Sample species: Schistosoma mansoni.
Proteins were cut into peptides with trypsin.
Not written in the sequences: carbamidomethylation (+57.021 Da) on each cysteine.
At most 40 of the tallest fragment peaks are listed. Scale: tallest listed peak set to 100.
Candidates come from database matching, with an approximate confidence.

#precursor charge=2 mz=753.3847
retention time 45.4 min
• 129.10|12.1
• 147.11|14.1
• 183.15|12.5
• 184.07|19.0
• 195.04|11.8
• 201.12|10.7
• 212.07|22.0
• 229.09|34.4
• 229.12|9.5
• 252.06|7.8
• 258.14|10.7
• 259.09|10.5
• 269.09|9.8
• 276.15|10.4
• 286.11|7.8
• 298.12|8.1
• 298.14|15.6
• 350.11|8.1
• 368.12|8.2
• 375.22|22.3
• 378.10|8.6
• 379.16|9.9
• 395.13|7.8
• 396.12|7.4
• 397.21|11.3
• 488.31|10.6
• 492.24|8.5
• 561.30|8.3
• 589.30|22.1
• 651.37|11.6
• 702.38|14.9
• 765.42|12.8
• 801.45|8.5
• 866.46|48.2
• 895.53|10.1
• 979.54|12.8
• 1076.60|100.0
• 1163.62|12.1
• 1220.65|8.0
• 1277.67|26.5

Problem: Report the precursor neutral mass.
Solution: The value is 1504.755 Da, the product of (m/z − 1.00728) and 2.

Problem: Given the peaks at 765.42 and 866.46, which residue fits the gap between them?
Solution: That is a gap of 101.04, so it matches threonine (T) (residue mass 101.05).

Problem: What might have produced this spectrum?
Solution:
  NNGGSPITNYIVEK (prob. 99%)

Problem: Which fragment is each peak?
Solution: y1-H2O = 129.10; y1 = 147.11; internal VE-CO = 201.12; b2-NH3 = 212.07; b2 = 229.09; internal VE = 229.12; y2-H2O = 258.14; b3-NH3 = 269.09; y2 = 276.15; b3 = 286.11; y3 = 375.22; internal TNY = 379.16; y4 = 488.31; internal ITNY = 492.24; internal PITNY = 589.30; y5 = 651.37; internal PITNYI = 702.38; y6 = 765.42; y7 = 866.46; y8 = 979.54; y9 = 1076.60; y10 = 1163.62; y11 = 1220.65; y12 = 1277.67

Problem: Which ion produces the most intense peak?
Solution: You are looking at y9 at m/z 1076.60, which corresponds to the last 9 residues (PITNYIVEK), charge 1+.

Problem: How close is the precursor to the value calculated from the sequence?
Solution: Expected m/z 753.3834; deviation +1.8 ppm.

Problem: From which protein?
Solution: non-specific serine/threonine protein kinase (A0A5K4ELN3), residues 3411 to 3424 (shared; other genes: 1).

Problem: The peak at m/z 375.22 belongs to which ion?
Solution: The peak at m/z 375.22 is the ion y3, which here means the last 3 residues (VEK), charge 1+.